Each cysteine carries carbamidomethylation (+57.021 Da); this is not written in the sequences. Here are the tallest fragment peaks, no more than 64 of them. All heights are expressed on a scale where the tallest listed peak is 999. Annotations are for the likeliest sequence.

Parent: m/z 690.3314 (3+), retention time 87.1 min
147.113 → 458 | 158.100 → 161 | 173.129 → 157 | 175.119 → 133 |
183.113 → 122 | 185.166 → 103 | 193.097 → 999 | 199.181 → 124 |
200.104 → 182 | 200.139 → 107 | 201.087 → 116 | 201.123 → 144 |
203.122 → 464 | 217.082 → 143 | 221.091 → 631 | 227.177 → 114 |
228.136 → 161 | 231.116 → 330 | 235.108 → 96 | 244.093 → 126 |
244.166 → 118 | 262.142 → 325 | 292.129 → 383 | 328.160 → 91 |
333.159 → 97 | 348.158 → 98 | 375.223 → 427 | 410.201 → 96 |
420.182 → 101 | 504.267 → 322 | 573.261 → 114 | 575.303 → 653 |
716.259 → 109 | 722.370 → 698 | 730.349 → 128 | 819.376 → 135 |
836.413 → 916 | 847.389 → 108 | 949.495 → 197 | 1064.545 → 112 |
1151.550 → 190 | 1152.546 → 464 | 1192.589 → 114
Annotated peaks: 147.11: y1 | 262.14: y2 | 375.22: y3 | 504.27: y4 | 575.30: y5 | 722.37: y6 | 836.41: y7 | 949.50: y8 | 1192.59: y10 | 221.09: b2 | 292.13: b3 | 420.18: b4 | 819.38: y7-NH3 | 410.20: y7-NH3^2 | 730.35: b7-H2O | 193.10: a2 | 173.13: int. LS-CO | 183.11: int. LS-H2O | 200.10: int. AQ | 200.14: int. NL-CO | 201.09: int. AE | 201.12: int. LS | 217.08: int. SE | 228.14: int. NL | 235.11: int. YA | 244.09: int. EN | 328.16: int. AQQ | 348.16: int. FAE
Candidates:
1) GYAQQLSEENLNFAELDK (confident, 99%)
Calculated monoisotopic mass: 2067.9749 Da; Explained intensity: 75%; Source protein: UDP-N-acetylglucosamine--N-acetylmuramyl-(pentapeptide) pyrophosphoryl-undecaprenol N-acetylglucosamine transferase (murG, Q8DVE2); Position in protein: 301-318; Neutral mass: 2067.972 Da

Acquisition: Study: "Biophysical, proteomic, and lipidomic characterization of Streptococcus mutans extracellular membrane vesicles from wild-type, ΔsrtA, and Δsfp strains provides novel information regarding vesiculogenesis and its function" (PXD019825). Sample source (organism): Streptococcus mutans serotype C. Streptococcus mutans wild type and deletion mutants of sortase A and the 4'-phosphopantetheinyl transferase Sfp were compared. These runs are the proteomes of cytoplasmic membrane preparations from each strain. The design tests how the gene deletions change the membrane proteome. Protease used: trypsin. MS instrument: Q Exactive HF.